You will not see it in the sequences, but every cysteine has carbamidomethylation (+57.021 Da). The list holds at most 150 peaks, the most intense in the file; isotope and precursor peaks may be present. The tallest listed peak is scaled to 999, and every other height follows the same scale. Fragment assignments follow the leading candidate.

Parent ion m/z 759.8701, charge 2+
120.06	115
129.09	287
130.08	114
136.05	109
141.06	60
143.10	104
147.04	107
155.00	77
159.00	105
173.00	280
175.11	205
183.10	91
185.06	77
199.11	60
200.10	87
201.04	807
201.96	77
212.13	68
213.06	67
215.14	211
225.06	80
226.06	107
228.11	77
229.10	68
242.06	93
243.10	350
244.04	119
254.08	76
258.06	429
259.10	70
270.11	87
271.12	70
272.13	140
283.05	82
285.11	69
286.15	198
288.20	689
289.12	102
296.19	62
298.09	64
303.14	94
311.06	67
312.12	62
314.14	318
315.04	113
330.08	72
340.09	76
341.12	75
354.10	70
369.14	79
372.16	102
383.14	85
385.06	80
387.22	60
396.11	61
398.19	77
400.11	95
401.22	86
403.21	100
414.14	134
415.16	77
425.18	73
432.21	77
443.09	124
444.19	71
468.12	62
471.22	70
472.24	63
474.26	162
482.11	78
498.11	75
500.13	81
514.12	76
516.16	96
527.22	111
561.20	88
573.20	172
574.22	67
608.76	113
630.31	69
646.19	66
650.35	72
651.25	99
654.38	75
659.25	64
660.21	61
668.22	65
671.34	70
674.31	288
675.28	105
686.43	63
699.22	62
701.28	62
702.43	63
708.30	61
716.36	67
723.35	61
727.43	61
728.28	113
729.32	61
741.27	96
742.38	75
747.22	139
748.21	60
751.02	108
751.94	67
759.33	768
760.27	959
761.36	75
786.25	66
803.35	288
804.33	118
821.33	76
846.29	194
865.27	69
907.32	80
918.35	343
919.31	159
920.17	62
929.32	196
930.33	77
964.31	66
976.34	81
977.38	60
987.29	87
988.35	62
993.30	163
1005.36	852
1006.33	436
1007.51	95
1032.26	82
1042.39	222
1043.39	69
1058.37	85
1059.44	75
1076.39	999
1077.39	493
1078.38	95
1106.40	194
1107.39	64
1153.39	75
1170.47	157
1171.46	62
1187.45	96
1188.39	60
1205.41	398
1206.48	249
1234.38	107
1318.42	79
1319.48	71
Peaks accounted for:
- a2, 173.00
- y1, 175.11
- b2-H2O, 183.10
- b2, 201.04
- y2-H2O, 270.11
- a3, 286.15
- y2, 288.20
- b3-H2O, 296.19
- b3, 314.14
- y3, 403.21
- b4-H2O, 425.18
- b4, 443.09
- y4, 474.26
- b5, 514.12
- y5 or a6, 573.20
- y6, 674.31
- y6 isotope, 675.28
- b7, 716.36
- parent-H2O++, 751.02
- y7, 803.35
- y7 isotope, 804.33
- y8, 918.35
- y8 isotope, 919.31
- y9, 1005.36
- y9 isotope, 1006.33
- y10, 1076.39
- y10 isotope, 1077.39
- y11-H2O, 1187.45
- y11, 1205.41
- y11 isotope, 1206.48
Proposed peptides:
#1 AELEASDETVADLR (0.99)
Mods: none; Monoisotopic mass: 1517.7209 Da; Error: +3.1 ppm; Bond coverage: 11 of 13; From protein: Uncharacterized protein (A0A913WWE5); Location: 882-895; Taxon: Exaiptasia diaphana; Measured neutral mass: 1517.726 Da

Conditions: The sample is from Exaiptasia diaphana. Experimental condition: material: host tissue fraction (symbionts removed). Digestion: trypsin. The mass spectrometer used was Orbitrap Fusion Lumos, with HCD as the fragmentation method. Expect fragment mass errors of up to 0.5 m/z.